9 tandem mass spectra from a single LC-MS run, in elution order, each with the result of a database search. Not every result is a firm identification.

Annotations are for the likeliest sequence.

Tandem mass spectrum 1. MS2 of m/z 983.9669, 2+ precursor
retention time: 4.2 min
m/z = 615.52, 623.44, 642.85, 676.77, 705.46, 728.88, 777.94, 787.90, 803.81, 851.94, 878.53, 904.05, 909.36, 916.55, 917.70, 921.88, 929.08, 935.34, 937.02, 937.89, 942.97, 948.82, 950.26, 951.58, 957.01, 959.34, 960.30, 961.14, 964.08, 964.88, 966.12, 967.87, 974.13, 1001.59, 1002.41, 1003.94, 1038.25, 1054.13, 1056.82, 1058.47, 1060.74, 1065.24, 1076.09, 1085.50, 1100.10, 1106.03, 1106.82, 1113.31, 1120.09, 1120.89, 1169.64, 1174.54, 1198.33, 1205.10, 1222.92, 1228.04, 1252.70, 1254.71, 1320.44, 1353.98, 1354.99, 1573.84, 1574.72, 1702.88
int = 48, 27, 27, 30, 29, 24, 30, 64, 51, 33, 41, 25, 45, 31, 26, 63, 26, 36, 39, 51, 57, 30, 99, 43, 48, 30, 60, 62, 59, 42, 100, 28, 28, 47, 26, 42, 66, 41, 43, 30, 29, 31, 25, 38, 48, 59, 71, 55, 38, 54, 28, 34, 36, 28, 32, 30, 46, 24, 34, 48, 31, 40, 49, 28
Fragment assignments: 950.26 = y9 | 1252.70 = y13 | 1573.84 = b17 | 1702.88 = b18
Candidate sequences:
* GLATLC[+57.0215]VGGGMGVSTIVEMD, probability 0.60

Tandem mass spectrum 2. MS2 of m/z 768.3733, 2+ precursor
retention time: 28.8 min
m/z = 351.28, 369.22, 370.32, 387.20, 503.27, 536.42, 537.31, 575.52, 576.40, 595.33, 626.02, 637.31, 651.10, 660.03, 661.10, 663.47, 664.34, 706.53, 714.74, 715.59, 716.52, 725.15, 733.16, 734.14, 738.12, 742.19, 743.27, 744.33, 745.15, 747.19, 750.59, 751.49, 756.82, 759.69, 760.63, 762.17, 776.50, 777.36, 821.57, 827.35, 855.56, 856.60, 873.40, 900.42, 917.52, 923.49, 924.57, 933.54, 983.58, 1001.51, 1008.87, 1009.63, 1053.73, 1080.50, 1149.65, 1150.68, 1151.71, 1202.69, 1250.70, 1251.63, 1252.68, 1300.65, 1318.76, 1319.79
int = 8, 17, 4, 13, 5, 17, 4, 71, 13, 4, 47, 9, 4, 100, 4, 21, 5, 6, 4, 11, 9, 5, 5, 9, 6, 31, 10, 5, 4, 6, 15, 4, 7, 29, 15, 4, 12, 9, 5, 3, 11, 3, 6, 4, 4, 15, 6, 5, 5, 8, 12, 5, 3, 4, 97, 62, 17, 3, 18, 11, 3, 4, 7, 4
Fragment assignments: 369.22 = b4-H2O | 370.32 = b4-H2O iso1 | 387.20 = b4 | 503.27 = y5 | 575.52 = y10(2+) | 595.33 = b6-H2O | 626.02 = y11(2+) | 663.47 = y6 | 664.34 = y6 iso1 | 759.69 = prec-H2O(2+) | 776.50 = y7 | 855.56 = b8-H2O | 856.60 = b8-H2O iso1 | 873.40 = b8 | 923.49 = y8 | 924.57 = y8 iso1 | 1149.65 = y10 | 1150.68 = y10 iso1 | 1250.70 = y11 | 1251.63 = y11 iso1 | 1300.65 = b12-H2O | 1318.76 = b12 | 1319.79 = b12 iso1
Candidate sequences:
* EGVTPEFIC[+57.0215]EGVAK, probability 0.99
Precursor mass error: -1.1 ppm; Order not fixed by the main ion series: E1-V3, P5-E6, E10-V12, A13-K14

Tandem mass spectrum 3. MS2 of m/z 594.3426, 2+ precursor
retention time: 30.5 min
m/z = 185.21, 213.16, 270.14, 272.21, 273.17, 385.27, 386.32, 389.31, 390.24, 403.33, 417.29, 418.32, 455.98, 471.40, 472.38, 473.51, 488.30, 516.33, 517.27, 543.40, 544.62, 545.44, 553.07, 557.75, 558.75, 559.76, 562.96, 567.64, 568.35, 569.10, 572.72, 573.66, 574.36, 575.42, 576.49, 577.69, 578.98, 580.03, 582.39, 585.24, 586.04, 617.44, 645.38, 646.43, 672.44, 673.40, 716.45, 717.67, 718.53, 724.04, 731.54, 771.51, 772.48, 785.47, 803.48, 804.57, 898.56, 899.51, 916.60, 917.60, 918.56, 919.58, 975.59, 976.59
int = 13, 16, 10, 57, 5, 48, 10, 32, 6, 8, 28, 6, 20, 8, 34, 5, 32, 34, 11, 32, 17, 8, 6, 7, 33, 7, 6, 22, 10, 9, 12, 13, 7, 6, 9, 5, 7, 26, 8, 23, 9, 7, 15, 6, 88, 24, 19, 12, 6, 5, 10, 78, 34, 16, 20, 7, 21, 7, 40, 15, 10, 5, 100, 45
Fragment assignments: 185.21 = a2 | 213.16 = b2 | 270.14 = b3 | 272.21 = y2 | 385.27 = y3 | 389.31 = a4 | 417.29 = b4 | 418.32 = b4 iso1 | 472.38 = y4 | 473.51 = y4 iso1 | 488.30 = y9(2+) | 516.33 = b5 | 517.27 = b5 iso1 | 543.40 = y5 | 585.24 = prec-H2O(2+) | 617.44 = a6 | 645.38 = b6 | 646.43 = b6 iso1 | 672.44 = y6 | 673.40 = y6 iso1 | 716.45 = b7 | 771.51 = y7 | 772.48 = y7 iso1 | 785.47 = b8-H2O | 803.48 = b8 | 804.57 = b8 iso1 | 898.56 = b9-H2O | 899.51 = b9-H2O iso1 | 916.60 = b9 | 917.60 = b9 iso1 | 918.56 = y8 | 919.58 = y8 iso1 | 975.59 = y9 | 976.59 = y9 iso1
Candidate sequences:
* VLGFVEASLPR, probability 0.99
Precursor mass error: -0.3 ppm; Order not fixed by the main ion series: V1-L2, P10-R11

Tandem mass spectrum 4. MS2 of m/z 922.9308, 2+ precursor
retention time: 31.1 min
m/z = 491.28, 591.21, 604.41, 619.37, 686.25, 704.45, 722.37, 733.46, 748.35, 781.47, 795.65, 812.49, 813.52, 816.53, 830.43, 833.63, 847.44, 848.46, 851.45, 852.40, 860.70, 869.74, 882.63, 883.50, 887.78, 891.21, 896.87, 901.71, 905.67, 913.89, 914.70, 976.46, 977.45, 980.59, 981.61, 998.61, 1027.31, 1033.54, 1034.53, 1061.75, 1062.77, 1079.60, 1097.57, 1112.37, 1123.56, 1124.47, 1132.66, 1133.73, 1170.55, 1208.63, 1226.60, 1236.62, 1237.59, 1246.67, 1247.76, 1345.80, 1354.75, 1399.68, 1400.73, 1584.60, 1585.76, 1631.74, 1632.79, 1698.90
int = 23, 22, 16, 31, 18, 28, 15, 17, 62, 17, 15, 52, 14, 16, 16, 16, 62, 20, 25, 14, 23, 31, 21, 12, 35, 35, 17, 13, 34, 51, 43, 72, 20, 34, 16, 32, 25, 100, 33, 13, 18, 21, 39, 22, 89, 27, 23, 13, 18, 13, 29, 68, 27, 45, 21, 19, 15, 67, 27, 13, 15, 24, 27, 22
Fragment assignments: 491.28 = y4 | 619.37 = y5 | 704.45 = b7-H2O | 722.37 = b7 | 748.35 = y6 | 830.43 = y7-NH3 | 847.44 = y7 | 848.46 = y7 iso1 | 851.45 = b8-H2O | 852.40 = b8-H2O iso1 | 913.89 = prec-H2O(2+) | 976.46 = y8 | 977.45 = y8 iso1 | 980.59 = b9-H2O | 981.61 = b9-H2O iso1 | 998.61 = b9 | 1079.60 = b10-H2O | 1097.57 = b10 | 1123.56 = y9 | 1124.47 = y9 iso1 | 1208.63 = b11-H2O | 1226.60 = b11 | 1236.62 = y10 | 1237.59 = y10 iso1 | 1354.75 = b12 | 1399.68 = y11 | 1400.73 = y11 iso1 | 1698.90 = b15
Candidate sequences:
* TGSSLYLFEVEQDDNK, probability 0.99
Precursor mass error: -0.3 ppm; Order not fixed by the main ion series: T1-L5, D13-N15

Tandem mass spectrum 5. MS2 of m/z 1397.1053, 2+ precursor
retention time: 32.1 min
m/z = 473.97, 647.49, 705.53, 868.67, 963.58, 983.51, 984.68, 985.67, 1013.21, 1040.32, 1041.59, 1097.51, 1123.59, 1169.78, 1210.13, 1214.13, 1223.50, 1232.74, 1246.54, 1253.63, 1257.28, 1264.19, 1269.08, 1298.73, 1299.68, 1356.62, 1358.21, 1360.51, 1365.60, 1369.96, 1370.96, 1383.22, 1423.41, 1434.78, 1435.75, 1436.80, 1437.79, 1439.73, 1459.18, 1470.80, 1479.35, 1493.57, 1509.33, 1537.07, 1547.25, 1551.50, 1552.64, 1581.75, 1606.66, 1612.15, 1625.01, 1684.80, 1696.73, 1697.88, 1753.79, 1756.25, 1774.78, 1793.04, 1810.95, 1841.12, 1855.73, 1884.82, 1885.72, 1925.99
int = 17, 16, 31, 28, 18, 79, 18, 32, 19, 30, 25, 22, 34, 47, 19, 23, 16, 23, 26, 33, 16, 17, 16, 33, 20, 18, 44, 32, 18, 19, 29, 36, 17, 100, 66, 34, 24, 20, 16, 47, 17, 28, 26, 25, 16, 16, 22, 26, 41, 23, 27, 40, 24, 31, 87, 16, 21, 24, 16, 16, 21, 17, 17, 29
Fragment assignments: 705.53 = y6 | 868.67 = y7 | 983.51 = y8 | 984.68 = y8 iso1 | 1040.32 = b9 | 1097.51 = b10 | 1169.78 = y10 | 1298.73 = y11 | 1299.68 = y11 iso1 | 1369.96 = y12 | 1470.80 = y13 | 1606.66 = b15-H2O | 1696.73 = y15 | 1697.88 = y15 iso1 | 1753.79 = y16 | 1810.95 = b17 | 1884.82 = y17 | 1885.72 = y17 iso1 | 1925.99 = b18
Candidate sequences:
* EEGVDYTDMGPETAESVDYPIYGQK, probability 0.90
Precursor mass error: -1.8 ppm; Order not fixed by the main ion series: E1-D8, P11-E12, S16-V17, P20-K25

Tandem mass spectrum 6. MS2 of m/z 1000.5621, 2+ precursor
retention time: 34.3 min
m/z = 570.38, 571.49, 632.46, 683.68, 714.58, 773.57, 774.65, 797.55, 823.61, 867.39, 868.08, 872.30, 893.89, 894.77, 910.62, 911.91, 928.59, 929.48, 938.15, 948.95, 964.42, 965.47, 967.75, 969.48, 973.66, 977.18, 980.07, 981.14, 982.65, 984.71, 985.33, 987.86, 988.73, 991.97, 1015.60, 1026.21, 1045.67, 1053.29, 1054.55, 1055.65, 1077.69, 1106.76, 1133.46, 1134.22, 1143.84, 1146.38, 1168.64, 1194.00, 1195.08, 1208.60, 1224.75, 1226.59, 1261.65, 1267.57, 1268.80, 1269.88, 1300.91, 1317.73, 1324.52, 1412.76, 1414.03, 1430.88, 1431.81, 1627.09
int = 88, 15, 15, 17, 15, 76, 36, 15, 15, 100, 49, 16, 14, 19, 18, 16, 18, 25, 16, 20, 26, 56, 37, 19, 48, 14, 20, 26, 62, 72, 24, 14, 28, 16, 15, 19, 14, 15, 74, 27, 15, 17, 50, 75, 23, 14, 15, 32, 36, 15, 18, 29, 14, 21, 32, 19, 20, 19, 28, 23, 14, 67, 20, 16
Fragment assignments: 570.38 = y6 | 571.49 = y6 iso1 | 683.68 = y7 | 910.62 = y9 | 928.59 = b9-H2O | 967.75 = y10 | 1015.60 = b10-H2O | 1054.55 = y11 | 1055.65 = y11 iso1 | 1268.80 = y13 | 1269.88 = y13 iso1 | 1317.73 = b13 | 1412.76 = b14-H2O | 1430.88 = b14 | 1431.81 = b14 iso1 | 1627.09 = b16
Candidate sequences:
* LSMTGEITLSGQVLPVGGIK, probability 0.90
Precursor mass error: +3.6 ppm; Order not fixed by the main ion series: L1-I7, T8-L9, Q12-V13, P15-V16, G17-K20

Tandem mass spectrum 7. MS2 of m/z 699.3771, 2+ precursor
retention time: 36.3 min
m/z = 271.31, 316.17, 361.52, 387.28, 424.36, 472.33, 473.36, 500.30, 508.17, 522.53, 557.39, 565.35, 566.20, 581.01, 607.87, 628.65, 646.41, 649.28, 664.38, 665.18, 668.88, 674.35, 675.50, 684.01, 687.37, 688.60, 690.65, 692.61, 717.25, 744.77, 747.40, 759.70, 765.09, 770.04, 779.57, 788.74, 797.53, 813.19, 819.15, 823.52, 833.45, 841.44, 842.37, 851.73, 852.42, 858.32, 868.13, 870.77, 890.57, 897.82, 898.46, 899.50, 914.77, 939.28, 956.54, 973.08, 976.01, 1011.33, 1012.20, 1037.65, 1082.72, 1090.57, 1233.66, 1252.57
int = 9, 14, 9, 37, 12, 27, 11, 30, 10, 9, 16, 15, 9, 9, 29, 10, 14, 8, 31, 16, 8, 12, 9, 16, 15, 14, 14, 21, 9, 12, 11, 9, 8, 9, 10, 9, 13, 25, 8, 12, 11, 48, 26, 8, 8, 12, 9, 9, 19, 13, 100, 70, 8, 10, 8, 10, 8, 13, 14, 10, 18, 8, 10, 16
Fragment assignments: 316.17 = b3 | 387.28 = b4 | 472.33 = a5 | 500.30 = b5 | 557.39 = b6 | 565.35 = y5 | 690.65 = prec-H2O(2+) | 833.45 = b8 | 841.44 = y7 | 842.37 = y7 iso1 | 890.57 = b9 | 898.46 = y8 | 899.50 = y8 iso1 | 1037.65 = b10 | 1082.72 = y10 | 1233.66 = b12-H2O
Candidate sequences:
* ALMAIGFEGFTIK, probability 0.99
Precursor mass error: -2.0 ppm; Order not fixed by the main ion series: A1-M3, F7-E8, T11-K13

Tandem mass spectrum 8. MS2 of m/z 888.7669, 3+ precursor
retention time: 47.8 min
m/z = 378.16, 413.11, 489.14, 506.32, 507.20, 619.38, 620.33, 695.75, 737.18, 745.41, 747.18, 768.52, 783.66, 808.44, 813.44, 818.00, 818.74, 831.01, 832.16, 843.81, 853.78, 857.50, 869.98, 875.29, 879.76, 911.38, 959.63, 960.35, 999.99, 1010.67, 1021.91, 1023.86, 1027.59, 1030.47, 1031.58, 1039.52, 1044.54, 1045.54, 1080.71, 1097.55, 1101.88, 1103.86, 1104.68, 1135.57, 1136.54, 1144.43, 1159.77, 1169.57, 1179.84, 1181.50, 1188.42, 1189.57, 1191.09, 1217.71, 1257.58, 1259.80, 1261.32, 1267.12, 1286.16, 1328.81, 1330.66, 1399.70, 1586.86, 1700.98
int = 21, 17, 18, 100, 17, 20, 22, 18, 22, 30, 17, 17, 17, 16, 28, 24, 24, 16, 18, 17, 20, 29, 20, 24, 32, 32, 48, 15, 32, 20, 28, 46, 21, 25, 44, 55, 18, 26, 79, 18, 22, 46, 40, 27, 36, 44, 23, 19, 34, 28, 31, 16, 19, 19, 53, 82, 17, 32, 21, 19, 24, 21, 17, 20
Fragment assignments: 378.16 = y3 | 506.32 = y4 | 507.20 = y4 iso1 | 619.38 = y5 | 813.44 = b8-NH3 or b17-H2O(2+) | 818.00 = y15(2+) | 853.78 = y16(2+) | 959.63 = b9 | 1023.86 = b20(2+) | 1030.47 = b10 | 1144.43 = b22(2+) | 1159.77 = y22(2+) | 1179.84 = b23(2+) | 1257.58 = b13 | 1259.80 = b24(2+) | 1328.81 = b14 | 1399.70 = b15
Candidate sequences:
* TNMLADALEAGVAAAMLC[+57.0215]EIIQAC[+57.0215]K, probability 0.90
Precursor mass error: -0.1 ppm; Order not fixed by the main ion series: T1-M3, L4-E9, G11-A13, M16-I20

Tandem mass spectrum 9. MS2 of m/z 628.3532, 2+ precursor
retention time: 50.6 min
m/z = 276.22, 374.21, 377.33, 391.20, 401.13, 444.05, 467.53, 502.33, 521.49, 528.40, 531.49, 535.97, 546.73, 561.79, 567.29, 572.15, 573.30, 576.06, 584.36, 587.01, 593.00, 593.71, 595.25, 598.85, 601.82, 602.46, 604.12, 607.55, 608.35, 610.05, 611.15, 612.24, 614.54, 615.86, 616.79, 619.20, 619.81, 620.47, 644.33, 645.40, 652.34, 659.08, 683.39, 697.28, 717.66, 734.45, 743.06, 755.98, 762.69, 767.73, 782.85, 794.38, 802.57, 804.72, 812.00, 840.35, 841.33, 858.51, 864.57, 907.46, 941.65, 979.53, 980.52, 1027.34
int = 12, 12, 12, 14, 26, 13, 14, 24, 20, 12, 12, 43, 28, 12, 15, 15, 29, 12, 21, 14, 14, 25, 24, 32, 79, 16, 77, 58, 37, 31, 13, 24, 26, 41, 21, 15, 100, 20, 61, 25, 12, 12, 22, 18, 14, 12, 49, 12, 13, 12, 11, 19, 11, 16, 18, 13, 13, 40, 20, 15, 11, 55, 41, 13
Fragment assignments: 374.21 = y3 | 502.33 = y4 | 521.49 = y10(2+) | 573.30 = y5 | 595.25 = b6-NH3 | 612.24 = b6 | 619.20 = prec-H2O(2+) | 644.33 = y6 | 645.40 = y6 iso1 | 683.39 = b7
Candidate sequences:
* VDIANVAAQNLK, probability 0.99
Precursor mass error: -1.1 ppm; Order not fixed by the main ion series: V1-D2, I3-V6, N10-K12

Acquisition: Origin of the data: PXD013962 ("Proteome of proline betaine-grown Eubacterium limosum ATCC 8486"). Sample species: Eubacterium limosum. Sample conditions: strain: ATCC 8486; material: cells; medium: defined medium with 50 mM proline betaine; treatment: growth substrate proline betaine. Proteins were digested with trypsin. Measured on Orbitrap Fusion. Fragment m/z values are accurate only to about 0.5.